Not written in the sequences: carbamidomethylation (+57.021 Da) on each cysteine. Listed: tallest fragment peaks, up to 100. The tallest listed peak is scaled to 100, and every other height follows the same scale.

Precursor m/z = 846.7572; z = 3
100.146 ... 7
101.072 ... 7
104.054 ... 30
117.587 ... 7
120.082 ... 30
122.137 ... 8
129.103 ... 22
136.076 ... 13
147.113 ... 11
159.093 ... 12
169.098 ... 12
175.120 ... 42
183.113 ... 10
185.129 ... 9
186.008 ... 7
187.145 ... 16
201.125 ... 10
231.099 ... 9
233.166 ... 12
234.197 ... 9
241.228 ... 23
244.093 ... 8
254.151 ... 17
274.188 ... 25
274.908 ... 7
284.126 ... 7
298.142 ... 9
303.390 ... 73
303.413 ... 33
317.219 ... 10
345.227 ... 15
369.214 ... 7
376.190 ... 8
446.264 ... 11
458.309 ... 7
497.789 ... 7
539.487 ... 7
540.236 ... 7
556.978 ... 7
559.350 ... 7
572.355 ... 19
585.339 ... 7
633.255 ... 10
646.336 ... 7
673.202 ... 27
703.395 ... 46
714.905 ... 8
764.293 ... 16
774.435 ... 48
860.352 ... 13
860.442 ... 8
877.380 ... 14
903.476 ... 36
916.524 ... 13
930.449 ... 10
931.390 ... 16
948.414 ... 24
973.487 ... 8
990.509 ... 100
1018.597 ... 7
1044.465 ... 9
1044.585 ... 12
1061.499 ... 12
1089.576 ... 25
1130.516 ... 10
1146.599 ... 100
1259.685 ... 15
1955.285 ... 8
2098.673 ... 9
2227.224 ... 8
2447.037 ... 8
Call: LCNNMMLAISMIGVSEAMNLAVR, 99%
Share of listed intensity explained: 54%
Bonds covered: 17 of 22
Residues whose order the peaks leave open: L1-M5, S10-M11
Peaks accounted for:
104.054  imm(M)
175.120  y1
183.113  int IS-H2O
185.129  int LA
201.125  int IS
274.188  y2
345.227  y3
458.309  y4
572.355  y5
633.255  b5
703.395  y6
764.293  b6
774.435  y7
860.352  b7-NH3
877.380  b7
903.476  y8
931.390  b8-NH3
948.414  b8
973.487  y9-NH3
990.509  y9
1044.465  b9-NH3
1061.499  b9
1089.576  y10
1130.516  b10-H2O
1146.599  y11
1259.685  y12

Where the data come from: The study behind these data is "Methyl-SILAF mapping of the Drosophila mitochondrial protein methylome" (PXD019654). Material from Drosophila melanogaster was analysed. Digestion was done with trypsin. The data were collected using HCD fragmentation.